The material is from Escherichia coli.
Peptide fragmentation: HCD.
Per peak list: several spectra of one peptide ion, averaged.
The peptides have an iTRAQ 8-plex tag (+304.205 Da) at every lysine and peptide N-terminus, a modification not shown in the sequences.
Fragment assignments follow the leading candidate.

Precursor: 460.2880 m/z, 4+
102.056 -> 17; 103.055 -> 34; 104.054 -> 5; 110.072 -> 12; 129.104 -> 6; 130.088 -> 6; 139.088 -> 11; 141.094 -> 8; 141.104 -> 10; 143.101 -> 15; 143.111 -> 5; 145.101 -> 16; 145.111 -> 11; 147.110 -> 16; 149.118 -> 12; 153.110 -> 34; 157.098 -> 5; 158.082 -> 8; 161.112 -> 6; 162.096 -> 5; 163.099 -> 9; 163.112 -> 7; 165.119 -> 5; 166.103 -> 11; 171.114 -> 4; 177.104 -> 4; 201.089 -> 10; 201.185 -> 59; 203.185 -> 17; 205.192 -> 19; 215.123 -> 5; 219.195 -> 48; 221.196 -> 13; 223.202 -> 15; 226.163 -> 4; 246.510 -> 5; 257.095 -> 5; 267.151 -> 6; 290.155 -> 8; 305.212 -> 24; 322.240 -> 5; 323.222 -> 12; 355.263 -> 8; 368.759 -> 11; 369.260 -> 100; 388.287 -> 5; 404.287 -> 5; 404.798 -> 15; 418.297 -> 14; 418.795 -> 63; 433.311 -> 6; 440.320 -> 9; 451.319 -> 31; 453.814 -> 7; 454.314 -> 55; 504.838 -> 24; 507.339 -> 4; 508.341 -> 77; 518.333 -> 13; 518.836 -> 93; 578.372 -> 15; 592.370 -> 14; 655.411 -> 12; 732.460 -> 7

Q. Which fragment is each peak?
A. {"451.319": "y1+", "226.163": "y1++", "508.341": "y2+", "655.411": "y3+", "369.260": "b1++", "418.795": "b2++", "454.314": "b3++", "518.836": "b4++", "592.370": "b5++", "433.311": "y1-H2O+", "102.056": "imm E", "305.212": "cleaved tag"}

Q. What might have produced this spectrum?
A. KVAEFFGK
ID confidence: 0.99
Other candidates: n/a

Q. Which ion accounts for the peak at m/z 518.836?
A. The m/z 518.836 peak is b4++, meaning the first 4 residues (KVAE), charge 2+.

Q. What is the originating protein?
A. Chaperone protein DnaK (dnaK, P0A6Y8), residues 352 to 359.

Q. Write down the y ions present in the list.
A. y1, y2 and y3.